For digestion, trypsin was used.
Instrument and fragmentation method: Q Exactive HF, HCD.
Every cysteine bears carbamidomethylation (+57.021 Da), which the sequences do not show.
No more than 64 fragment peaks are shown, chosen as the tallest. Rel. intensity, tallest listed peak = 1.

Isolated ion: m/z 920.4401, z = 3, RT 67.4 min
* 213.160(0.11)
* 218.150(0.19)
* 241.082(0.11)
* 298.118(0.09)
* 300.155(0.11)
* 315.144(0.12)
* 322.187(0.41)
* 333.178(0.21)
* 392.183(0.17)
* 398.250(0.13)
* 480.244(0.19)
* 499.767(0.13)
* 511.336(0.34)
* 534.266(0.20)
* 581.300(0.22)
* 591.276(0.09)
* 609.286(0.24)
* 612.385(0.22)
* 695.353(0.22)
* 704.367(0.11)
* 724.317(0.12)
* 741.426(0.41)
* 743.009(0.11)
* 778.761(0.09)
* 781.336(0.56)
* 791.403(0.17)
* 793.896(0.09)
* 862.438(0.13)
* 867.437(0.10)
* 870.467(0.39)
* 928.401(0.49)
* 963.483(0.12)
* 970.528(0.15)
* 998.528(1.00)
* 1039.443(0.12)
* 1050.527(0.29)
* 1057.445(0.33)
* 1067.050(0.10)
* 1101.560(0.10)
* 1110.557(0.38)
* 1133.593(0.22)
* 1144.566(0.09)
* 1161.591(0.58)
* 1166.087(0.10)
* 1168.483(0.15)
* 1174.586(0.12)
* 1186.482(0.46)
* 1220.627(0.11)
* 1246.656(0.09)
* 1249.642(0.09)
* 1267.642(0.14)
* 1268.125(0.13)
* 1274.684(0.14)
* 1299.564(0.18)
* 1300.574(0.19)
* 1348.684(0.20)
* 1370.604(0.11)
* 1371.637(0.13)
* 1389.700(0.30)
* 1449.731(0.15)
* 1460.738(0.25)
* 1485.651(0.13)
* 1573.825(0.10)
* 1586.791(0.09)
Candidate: RQILTEEQYLDALEEFGDEFDAK (0.99)
Chemical formula: C122H183N29O44; Precursor error: +0.4 ppm; Matched intensity: 68%; Bond coverage: 19 of 22; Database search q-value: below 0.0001; Precursor neutral mass: 2758.298 Da
Fragment matches: 218.150 [y2+], 333.178 [y3+], 480.244 [y4+], 609.286 [y5+], 724.317 [y6+], 781.336 [y7+], 928.401 [y8+], 1057.445 [y9+], 1186.482 [y10+], 1299.564 [y11+], 1370.604 [y12+], 1485.651 [y13+], 398.250 [b3+], 511.336 [b4+], 612.385 [b5+], 741.426 [b6+], 870.467 [b7+], 998.528 [b8+], 499.767 [b8++], 1161.591 [b9+], 581.300 [b9++], 1274.684 [b10+], 1389.700 [b11+], 695.353 [b11++], 1460.738 [b12+], 1573.825 [b13+], 591.276 [y5-H2O+], 1039.443 [y9-H2O+], 1168.483 [y10-H2O+], 1144.566 [b9-NH3+], 970.528 [a8+], 1133.593 [a9+], 300.155 [LDA internal], 392.183 [YLD internal], 1300.574 [y11+ 13C]